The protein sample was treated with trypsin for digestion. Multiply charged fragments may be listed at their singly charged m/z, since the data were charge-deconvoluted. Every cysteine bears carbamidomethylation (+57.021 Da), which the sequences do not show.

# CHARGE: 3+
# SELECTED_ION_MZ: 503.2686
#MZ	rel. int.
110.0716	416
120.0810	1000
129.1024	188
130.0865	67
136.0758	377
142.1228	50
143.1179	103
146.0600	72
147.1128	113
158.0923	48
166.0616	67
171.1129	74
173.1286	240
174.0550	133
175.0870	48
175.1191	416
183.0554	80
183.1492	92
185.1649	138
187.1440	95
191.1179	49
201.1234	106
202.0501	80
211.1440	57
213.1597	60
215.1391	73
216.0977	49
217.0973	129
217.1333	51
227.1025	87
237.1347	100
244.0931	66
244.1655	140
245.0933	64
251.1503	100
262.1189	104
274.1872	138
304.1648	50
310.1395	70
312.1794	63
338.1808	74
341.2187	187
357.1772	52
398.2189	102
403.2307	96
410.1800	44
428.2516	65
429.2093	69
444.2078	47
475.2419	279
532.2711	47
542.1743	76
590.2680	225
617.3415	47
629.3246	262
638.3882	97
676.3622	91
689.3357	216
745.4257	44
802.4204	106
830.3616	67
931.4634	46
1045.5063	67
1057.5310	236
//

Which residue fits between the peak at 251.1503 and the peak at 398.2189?
Delta = 147.0686; match: phenylalanine (F) (residue mass 147.0684).

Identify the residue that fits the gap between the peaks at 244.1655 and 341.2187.
Measured gap 97.0532 versus residue mass 97.0528: a match to proline (P).

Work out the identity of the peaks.
110.0716 -> imm H; 120.0810 -> imm F; 129.1024 -> y1-H2O+; 130.0865 -> y1-NH3+; 136.0758 -> imm Y; 147.1128 -> y1+; 171.1129 -> y3++; 244.1655 -> y2+; 251.1503 -> b2+; 310.1395 -> internal-PPD; 341.2187 -> y3+; 398.2189 -> b3+; 428.2516 -> y4+; 629.3246 -> y11++; 638.3882 -> y6+; 689.3357 -> b6-H2O+

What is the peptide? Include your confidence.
{"LHFPPDYPLSPPK": "near certain, 99%"}

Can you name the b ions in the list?
b2 and b3.